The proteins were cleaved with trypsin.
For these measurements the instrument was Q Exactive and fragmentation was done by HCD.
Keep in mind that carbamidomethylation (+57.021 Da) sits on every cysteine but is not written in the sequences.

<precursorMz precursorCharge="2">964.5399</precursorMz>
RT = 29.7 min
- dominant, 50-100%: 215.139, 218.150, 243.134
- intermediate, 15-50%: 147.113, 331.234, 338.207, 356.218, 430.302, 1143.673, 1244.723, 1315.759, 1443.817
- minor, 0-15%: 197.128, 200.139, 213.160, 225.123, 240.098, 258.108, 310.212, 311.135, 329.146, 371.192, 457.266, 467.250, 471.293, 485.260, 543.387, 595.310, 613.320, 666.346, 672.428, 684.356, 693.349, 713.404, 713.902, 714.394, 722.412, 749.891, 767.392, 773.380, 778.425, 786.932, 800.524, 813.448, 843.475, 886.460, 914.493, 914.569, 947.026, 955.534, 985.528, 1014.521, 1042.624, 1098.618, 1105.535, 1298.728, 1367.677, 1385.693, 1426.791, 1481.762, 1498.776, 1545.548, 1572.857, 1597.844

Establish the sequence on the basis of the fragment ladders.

The neutral mass is 1927.065 Da for the 2+ precursor at m/z 964.5399.

y-ion ladder, read starting at the C-terminus, from H2O plus a proton (19.018):
y1 147.113: +128.095 = K
y2 218.150: +71.037 = A
y3 331.234: +113.084 = L/I
y4 430.302: +99.068 = V
y5 543.387: +113.085 = L/I
y6 672.428: +129.041 = E
y7 800.524: +128.096 = K
y8 914.569: +114.045 = N
y9 1042.624: +128.055 = Q
y10 1143.673: +101.049 = T
y11 1244.723: +101.050 = T
y12 1315.759: +71.036 = A
y13 1443.817: +128.058 = Q
y14 1572.857: +129.040 = E
From the last y ion to the whole peptide (MH+): 355.22 = unidentified residues

The b-ion series, read from the N-terminus, with a start of 1.007 (one proton):
b2 243.134: +242.127 = a gap that fits E + L/I, or K + N (order open)
b3 356.218: +113.084 = L/I
b4 485.260: +129.042 = E
b5 613.320: +128.060 = Q
b6 684.356: +71.036 = A
b ion 1385.693: +701.337 = unidentified residues
b ion 1498.776: +113.083 = L/I
b ion 1597.844: +99.068 = V
Last b ion to MH+ minus water: 312.22 = maybe R + R

So far the sequence reads [242.127 Da]LEQATTQNKELVLAK, with masses in place of the unread parts. Read L as L or I.

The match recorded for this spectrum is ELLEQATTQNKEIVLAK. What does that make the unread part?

242.127 Da is EL, whose residues add up to 242.127.
Calculated mass 1927.063 Da; observed 1927.065 Da.

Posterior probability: 99%
Peak identities: 147.113 [y1]; 218.150 [y2]; 331.234 [y3]; 430.302 [y4]; 543.387 [y5]; 672.428 [y6]; 800.524 [y7]; 914.569 [y8]; 1042.624 [y9]; 1143.673 [y10]; 1244.723 [y11]; 1315.759 [y12]; 1443.817 [y13]; 722.412 [y13^2]; 1572.857 [y14]; 786.932 [y14^2]; 843.475 [y15^2]; 243.134 [b2]; 356.218 [b3]; 485.260 [b4]; 613.320 [b5]; 684.356 [b6]; 1385.693 [b12]; 693.349 [b12^2]; 1498.776 [b13]; 749.891 [b13^2]; 1597.844 [b14]; 200.139 [y2-H2O]; 1298.728 [y12-NH3]; 1426.791 [y13-NH3]; 713.404 [y13-H2O^2]; 713.902 [y13-NH3^2]; 778.425 [y14-NH3^2]; 225.123 [b2-H2O]; 338.207 [b3-H2O]; 467.250 [b4-H2O]; 595.310 [b5-H2O]; 666.346 [b6-H2O]; 767.392 [b7-H2O]; 1367.677 [b12-H2O]; 215.139 [a2]; 457.266 [a4]; 955.534 [parent-H2O^2]; 213.160 [int. IV]; 240.098 [int. EQ-H2O]; 258.108 [int. EQ]; 311.135 [int. EQA-H2O]; 329.146 [int. EQA]; 371.192 [int. LEQ]